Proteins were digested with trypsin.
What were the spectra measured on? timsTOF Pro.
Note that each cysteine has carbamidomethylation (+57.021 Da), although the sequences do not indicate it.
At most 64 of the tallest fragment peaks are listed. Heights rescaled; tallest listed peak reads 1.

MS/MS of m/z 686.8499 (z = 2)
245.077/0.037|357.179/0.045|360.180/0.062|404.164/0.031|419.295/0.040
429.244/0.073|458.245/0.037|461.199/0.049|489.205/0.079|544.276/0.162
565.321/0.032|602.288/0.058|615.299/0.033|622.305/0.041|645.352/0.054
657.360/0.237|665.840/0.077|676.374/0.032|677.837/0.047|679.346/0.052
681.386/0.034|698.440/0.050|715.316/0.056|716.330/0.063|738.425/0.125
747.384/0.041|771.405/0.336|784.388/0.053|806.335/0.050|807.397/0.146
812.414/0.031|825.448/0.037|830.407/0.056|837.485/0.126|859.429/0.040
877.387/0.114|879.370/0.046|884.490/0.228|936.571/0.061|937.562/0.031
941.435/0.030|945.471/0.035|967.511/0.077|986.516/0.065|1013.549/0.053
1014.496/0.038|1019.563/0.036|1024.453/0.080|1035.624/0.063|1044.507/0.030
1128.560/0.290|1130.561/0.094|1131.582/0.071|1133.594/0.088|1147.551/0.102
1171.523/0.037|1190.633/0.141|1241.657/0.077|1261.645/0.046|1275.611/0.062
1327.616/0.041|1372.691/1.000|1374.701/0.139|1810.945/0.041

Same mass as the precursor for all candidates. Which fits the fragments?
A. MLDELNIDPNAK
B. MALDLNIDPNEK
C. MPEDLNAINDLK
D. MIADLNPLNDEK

Option: A; peptide: MLDELNIDPNAK.

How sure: confident, 99%
Fragment annotation:
357.18: internal-ELN
429.24: y4
489.21: b4
544.28: y5
602.29: b5
657.36: y6
677.84: p-H2O^2+
716.33: b6
771.41: y7
884.49: y8
1128.56: y10
1372.69: p